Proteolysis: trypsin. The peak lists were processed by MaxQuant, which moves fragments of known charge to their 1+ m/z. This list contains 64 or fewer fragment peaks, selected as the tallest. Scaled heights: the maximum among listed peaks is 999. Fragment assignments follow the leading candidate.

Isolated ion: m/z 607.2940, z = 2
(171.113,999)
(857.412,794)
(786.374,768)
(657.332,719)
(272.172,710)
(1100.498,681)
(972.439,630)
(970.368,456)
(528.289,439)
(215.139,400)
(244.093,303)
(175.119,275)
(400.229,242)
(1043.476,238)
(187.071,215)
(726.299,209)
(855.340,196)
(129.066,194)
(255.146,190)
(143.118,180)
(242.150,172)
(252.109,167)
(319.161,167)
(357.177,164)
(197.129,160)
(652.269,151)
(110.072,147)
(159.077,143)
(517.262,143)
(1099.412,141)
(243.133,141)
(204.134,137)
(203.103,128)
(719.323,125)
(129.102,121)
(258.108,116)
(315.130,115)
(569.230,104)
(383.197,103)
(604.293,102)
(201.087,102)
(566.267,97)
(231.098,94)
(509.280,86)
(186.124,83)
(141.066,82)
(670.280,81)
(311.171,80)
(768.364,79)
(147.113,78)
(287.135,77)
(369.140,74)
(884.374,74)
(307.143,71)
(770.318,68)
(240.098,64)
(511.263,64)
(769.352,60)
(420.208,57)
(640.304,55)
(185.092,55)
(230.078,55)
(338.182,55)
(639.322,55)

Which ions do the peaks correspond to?
b2 171.113; y7 857.412; y6 786.374; y5 657.332; y2 272.172; y10 1100.498; y8 972.439; y4 528.289; GAD internal 244.093; y1 175.119; y3 400.229; y9 1043.476; AD internal 187.071; GA internal 129.066; y2-NH3 255.146; a2 143.118; b3 242.150; b4 357.177; AD-CO internal 159.077; EQ internal 258.108; GADA internal 315.130; AE internal 201.087; y6-H2O 768.364; EQ-H2O internal 240.098; y4-NH3 511.263; y6-NH3 769.352; y7-H2O++ 420.208; y5-NH3 640.304; y5-H2O 639.322

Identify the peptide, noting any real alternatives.
LGADAEEQQPR
Chance of being right: 99%

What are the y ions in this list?
y1, y2, y3, y4, y5, y6, y7, y8, y9 and y10.

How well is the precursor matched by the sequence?
Computed m/z 607.2940, giving 0.0 ppm error.